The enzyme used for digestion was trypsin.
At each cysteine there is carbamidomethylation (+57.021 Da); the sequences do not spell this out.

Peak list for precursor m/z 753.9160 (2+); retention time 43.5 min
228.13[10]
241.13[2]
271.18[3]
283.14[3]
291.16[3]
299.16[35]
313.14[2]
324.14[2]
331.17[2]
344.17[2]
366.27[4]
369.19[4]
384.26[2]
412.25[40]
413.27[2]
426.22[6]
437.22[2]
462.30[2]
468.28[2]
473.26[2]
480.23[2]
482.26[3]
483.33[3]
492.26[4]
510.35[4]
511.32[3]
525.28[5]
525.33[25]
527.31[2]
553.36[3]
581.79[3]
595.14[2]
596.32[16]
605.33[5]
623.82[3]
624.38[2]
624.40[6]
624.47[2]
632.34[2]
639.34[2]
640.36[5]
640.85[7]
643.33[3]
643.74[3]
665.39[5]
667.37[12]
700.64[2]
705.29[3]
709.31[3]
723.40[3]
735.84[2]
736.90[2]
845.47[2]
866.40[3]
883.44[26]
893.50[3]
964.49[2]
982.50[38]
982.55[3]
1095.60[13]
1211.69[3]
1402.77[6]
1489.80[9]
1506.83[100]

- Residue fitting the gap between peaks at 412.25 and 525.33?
  Delta = 113.08; match: leucine or isoleucine (L/I) (residue mass 113.08).

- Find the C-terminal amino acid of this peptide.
  The residue is arginine (R).

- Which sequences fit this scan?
  1. NLAIIVESAAVNHR (confident, 99%)

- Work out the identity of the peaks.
    1506.83 precursor
  412.25 b4
  982.50 y9
  299.16 b3
  883.44 y8
  525.33 b5
  596.32 y5
  1095.60 y10
  667.37 y6
  426.22 y3
  624.40 b6
  640.36 y12 2+
  525.28 y4
  369.19 y7-NH3 2+
  893.50 b9-H2O
  982.55 b10
  271.18 a3
  866.40 y8-NH3
  964.49 y9-H2O
  384.26 a4